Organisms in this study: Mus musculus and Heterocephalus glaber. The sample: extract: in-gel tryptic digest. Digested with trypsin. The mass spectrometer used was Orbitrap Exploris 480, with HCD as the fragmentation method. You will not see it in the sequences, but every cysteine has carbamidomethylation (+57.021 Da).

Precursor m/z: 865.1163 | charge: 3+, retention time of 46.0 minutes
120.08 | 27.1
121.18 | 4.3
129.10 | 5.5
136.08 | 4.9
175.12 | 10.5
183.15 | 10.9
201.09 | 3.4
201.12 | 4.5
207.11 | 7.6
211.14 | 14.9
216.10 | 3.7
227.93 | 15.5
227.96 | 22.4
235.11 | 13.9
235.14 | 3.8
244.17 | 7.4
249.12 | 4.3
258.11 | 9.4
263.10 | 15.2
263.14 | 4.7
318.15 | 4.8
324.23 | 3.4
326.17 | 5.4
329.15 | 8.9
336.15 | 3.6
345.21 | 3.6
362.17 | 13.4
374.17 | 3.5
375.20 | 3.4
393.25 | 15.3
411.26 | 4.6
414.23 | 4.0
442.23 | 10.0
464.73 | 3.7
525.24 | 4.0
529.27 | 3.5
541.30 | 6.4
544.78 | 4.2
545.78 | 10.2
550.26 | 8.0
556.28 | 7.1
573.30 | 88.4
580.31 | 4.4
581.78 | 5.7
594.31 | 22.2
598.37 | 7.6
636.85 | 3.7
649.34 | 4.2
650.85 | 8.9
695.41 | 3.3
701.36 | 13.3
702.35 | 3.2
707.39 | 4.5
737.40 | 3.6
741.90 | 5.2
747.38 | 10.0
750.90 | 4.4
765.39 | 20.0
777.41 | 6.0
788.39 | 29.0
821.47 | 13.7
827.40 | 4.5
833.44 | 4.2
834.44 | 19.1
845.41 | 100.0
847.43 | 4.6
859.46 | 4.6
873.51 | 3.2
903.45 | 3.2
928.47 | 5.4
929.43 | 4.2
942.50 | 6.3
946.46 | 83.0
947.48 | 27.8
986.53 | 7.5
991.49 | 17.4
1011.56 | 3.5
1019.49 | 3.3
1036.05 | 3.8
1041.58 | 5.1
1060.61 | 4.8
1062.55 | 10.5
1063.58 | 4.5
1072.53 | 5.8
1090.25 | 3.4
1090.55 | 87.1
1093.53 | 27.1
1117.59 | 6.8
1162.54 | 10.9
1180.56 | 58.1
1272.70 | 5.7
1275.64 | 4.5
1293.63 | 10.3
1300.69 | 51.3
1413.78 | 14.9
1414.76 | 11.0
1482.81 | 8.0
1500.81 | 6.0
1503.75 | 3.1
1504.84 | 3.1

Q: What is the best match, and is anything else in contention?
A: AGEALVSHPEVPLISFTGSQPTAER
Confidence: high, 99%

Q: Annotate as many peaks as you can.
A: 175.12 (y1), 375.20 (y3), 573.30 (y5), 701.36 (y6), 788.39 (y7), 845.41 (y8), 946.46 (y9), 1093.53 (y10), 1180.56 (y11), 1293.63 (y12), 258.11 (b3), 329.15 (b4), 442.23 (b5), 541.30 (b6), 765.39 (b8), 991.49 (b10), 1090.55 (b11), 545.78 (b11^2+), 594.31 (b12^2+), 1300.69 (b13), 650.85 (b13^2+), 1413.78 (b14), 707.39 (b14^2+), 1500.81 (b15), 750.90 (b15^2+), 556.28 (y5-17), 827.40 (y8-18), 929.43 (y9-17), 464.73 (y9-18^2+), 1162.54 (y11-18), 581.78 (y11-18^2+), 1275.64 (y12-18), 747.38 (b8-18), 1072.53 (b11-18), 1482.81 (b15-18), 741.90 (b15-18^2+), 414.23 (a5), 737.40 (a8), 1062.55 (a11), 1272.70 (a13), 183.15 (internal PL-28), 201.09 (internal EA), 201.12 (internal IS), 207.11 (internal SF-28), 211.14 (internal PL), 216.10 (internal SQ), 235.11 (internal SF), 249.12 (internal FT), 318.15 (internal SFT-18), 324.23 (internal PLI), 336.15 (internal SFT), 374.17 (internal TGSQ), 411.26 (internal PLIS), 120.08 (F immonium)
Probably co-isolated: DFVYVSQDPKDQLLLGPTYATPK/3 at m/z 865.79, with 244.17 (y2), 263.10 (b2), 345.21 (y3), 362.17 (b3), 525.24 (b4), 777.41 (y7), 834.44 (y8), 1060.61 (y10)